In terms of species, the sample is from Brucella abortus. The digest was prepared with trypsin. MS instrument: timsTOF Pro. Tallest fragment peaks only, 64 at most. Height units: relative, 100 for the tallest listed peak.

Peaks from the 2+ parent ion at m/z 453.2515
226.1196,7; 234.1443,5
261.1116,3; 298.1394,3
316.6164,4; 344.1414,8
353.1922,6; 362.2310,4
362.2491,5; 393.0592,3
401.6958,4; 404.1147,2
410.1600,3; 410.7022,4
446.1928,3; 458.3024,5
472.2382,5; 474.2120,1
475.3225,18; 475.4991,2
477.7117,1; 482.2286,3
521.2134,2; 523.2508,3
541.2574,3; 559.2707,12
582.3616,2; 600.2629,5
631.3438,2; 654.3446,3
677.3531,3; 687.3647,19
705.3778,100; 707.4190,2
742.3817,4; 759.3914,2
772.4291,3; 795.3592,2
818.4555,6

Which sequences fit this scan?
{"SIDDLKSK": "confident"}

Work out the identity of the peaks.
y6	705.3778
y6-H2O	687.3647
y4	475.3225
y6²⁺	353.1922
y7	818.4555
y2	234.1443
internal-DDLK	472.2382
b3-H2O	298.1394
b6-H2O	654.3446
b7	759.3914

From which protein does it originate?
Alkyl hydroperoxide reductase AhpD (ahpD, Q578J2), residues 2 to 9.

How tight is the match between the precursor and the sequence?
Using the theoretical m/z of 453.2506, one obtains an error of +2.1 ppm.